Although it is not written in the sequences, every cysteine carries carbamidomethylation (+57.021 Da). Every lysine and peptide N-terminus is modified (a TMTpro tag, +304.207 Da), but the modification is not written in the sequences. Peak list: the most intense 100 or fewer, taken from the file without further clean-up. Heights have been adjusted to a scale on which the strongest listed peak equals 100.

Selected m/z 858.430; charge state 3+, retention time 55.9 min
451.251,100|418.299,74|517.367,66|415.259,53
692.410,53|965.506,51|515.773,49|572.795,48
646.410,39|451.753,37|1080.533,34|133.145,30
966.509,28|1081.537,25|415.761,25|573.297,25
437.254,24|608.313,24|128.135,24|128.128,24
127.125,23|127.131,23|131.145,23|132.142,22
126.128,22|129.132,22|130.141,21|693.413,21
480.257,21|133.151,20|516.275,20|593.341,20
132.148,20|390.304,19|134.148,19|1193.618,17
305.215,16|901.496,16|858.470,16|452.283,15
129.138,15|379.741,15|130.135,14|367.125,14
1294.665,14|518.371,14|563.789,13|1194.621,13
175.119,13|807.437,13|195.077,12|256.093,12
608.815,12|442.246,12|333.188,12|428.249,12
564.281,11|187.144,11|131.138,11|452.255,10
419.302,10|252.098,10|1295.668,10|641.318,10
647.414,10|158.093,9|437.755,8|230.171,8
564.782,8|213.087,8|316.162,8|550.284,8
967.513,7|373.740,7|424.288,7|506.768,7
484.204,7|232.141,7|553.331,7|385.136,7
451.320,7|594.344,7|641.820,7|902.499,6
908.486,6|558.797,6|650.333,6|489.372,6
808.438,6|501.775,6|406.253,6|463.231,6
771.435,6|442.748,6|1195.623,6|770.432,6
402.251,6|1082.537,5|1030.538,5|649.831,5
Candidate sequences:
  IVEM[+15.9949]GDENATLDGTDVLFTGR - firm
Chemical formula: C103[13C]7H178N26[15N]2O40S | Monoisotopic mass: 2572.2651 Da | Intensity explained: 53% | Backbone bonds with an ion: 14 of 20 | Source protein: Putative hydrolase DDAH2 (Ddah2, Q6MG60) | Residues: 114-134 | Protein's organism: Rattus norvegicus | Order taken from the database: M4-A9, D12-G13
Assignments: 175.119 y1 | 232.141 y2 | 333.188 y3 | 480.257 y4 | 593.341 y5 | 692.410 y6 | 807.437 y7 | 908.486 y8 | 1080.533 y10 | 1193.618 y11 | 1294.665 y12 | 418.299 b1 | 517.367 b2 | 646.410 b3 | 158.093 y1-NH3 | 316.162 y3-NH3 | 463.231 y4-NH3 | 901.496 b6-CH4SO | 1030.538 b7-CH4SO | 390.304 a1 | 489.372 a2 | 305.215 cleaved tag | 126.128 tag reporter | 127.125 tag reporter | 127.131 tag reporter | 128.128 tag reporter | 128.135 tag reporter | 129.132 tag reporter | 129.138 tag reporter | 130.135 tag reporter | 130.141 tag reporter | 131.138 tag reporter | 131.145 tag reporter | 132.142 tag reporter | 132.148 tag reporter | 133.145 tag reporter | 133.151 tag reporter | 134.148 tag reporter | 419.302 b1 isotope | 518.371 b2 isotope | 594.344 y5 isotope | 647.414 b3 isotope | 693.413 y6 isotope | 808.438 y7 isotope | 902.499 b6-CH4SO isotope | 1081.537 y10 isotope | 1082.537 y10 2nd isotope | 1194.621 y11 isotope | 1195.623 y11 2nd isotope | 1295.668 y12 isotope

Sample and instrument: Sample species: Rattus norvegicus. The peptides come from proteins digested with trypsin. MS instrument: Orbitrap Fusion | fragmentation: HCD.